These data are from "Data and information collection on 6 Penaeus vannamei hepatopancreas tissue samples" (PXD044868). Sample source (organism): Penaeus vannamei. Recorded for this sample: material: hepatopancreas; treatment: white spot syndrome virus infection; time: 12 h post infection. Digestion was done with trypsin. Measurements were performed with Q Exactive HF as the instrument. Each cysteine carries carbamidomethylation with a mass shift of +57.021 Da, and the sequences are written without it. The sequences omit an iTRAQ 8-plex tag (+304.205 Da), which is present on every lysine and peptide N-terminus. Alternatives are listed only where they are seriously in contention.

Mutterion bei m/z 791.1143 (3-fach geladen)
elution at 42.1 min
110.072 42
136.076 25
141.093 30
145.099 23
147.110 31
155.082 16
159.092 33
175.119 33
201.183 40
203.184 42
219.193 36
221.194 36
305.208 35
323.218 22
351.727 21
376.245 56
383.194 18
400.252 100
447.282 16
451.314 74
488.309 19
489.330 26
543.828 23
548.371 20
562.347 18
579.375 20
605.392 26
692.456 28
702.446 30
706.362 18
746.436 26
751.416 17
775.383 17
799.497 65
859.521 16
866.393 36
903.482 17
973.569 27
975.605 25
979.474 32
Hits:
- ALEQLNLESQAAPPGPK	99%
PTMs: only the fixed ones; Elemental formula: C91[13C]14H175N27[15N]2O32; Theoretical neutral mass: 2370.3368 Da; Precursor error: -6.6 ppm; Bonds covered: 10 of 16; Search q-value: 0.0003; From protein: Putative UBX domain-containing protein 6-like (C7M84_023767, A0A423U2V9); Residues: 93-109; Protein's organism: Penaeus vannamei; Neutral mass: 2370.321 Da; Residues whose order the peaks leave open: E3-Q4, L7-A12
Assignments: y4^2 = 351.727, b1 = 376.245, y5^2 = 400.252, y1 = 451.314, b2 = 489.330, y2 = 548.371, y3 = 605.392, y4 = 702.446, b4 = 746.436, y5 = 799.497, b5 = 859.521, b6 = 973.569